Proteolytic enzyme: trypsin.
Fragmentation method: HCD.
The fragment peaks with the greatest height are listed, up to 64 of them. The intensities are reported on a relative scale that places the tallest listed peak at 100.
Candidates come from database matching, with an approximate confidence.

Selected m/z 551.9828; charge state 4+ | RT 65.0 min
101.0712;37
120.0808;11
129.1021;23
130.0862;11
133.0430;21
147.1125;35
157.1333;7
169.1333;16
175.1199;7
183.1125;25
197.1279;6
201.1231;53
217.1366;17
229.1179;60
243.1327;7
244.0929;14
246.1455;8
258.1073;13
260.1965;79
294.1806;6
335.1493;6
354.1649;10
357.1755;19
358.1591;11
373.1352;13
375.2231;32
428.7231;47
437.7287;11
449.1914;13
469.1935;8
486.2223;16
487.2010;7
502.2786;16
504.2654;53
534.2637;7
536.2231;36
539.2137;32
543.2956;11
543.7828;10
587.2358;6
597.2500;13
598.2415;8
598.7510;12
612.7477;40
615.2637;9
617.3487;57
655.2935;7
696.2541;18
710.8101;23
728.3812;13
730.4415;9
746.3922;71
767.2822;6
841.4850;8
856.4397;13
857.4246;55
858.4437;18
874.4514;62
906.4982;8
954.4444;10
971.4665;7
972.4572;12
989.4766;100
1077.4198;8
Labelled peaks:
120.0808: F immonium
133.0430: C(cam) immonium
175.1199: y1+
335.1493: y2+
449.1914: y3+
536.2231: y4+
539.2137: b9++
612.7477: b10++
696.2541: y5+
710.8101: b12-H2O++
1077.4198: b9+
Candidate: DDDTNHHIEFITAC[+57.0215]SNC[+57.0215]R (0.90)
PTMs: carbamidomethylation on C14 and carbamidomethylation on C17
Molecular formula: C88H133N29O34S2
Precursor error: +0.4 ppm
Explained intensity: 15%
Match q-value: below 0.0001
Observed mass: 2203.902 Da
Stretches of unproven order: D1-E9, I11-A13
Apparently also in the isolation window: LDQEIEDLK/2 at m/z 551.78, with y1+ 147.1125, b2+ 229.1179, y2+ 260.1965, b3+ 357.1755, y3+ 375.2231, y4+ 504.2654, y5+ 617.3487, y6+ 746.3922, y7+ 874.4514, y8+ 989.4766